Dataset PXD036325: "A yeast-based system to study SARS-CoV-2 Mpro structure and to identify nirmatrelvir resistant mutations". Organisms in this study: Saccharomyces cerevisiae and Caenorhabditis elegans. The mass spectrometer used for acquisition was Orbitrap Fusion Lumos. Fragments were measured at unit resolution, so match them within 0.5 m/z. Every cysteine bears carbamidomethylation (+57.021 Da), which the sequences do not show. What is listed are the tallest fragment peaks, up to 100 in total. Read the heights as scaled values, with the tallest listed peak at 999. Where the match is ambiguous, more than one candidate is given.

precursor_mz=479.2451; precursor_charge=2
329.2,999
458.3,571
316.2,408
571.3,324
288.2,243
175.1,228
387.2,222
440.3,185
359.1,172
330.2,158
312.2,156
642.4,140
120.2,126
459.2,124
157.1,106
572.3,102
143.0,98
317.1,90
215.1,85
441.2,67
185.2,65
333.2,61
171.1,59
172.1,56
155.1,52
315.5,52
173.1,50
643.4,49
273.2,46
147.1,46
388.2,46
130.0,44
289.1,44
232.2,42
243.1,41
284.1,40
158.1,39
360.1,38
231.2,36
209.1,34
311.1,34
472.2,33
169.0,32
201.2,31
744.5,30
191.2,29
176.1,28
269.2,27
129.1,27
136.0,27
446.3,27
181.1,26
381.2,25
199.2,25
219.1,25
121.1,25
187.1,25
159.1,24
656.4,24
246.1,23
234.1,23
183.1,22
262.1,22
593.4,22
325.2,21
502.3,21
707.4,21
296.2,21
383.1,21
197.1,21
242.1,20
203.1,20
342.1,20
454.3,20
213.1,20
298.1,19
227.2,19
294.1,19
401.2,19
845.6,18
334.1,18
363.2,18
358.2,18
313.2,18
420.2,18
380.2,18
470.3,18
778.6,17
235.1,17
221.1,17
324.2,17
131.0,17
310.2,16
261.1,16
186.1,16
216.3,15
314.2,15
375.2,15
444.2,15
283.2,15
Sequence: [Ammonia-loss]-QGFAIEPGR - 99%
Chemical formula: C43H64N12O13
Calculated monoisotopic mass: 956.4716 Da
Mass error: +4.2 ppm
Backbone bonds with an ion: 7 of 8
Order not shown by the fragments: Q1-G2
Matched peaks:
- 120.2: F immonium
- 157.1: y1-H2O+
- 169.0: b2+
- 175.1: y1+
- 215.1: y2-NH3+
- 232.2: y2+
- 288.2: a3+
- 312.2: y3-NH3+
- 316.2: b3+
- 329.2: y3+
- 387.2: b4+
- 388.2: b4+ isotope
- 440.3: y4-H2O+
- 458.3: y4+
- 459.2: y4+ isotope
- 472.2: a5+
- 571.3: y5+
- 572.3: y5+ isotope
- 642.4: y6+
- 643.4: y6+ isotope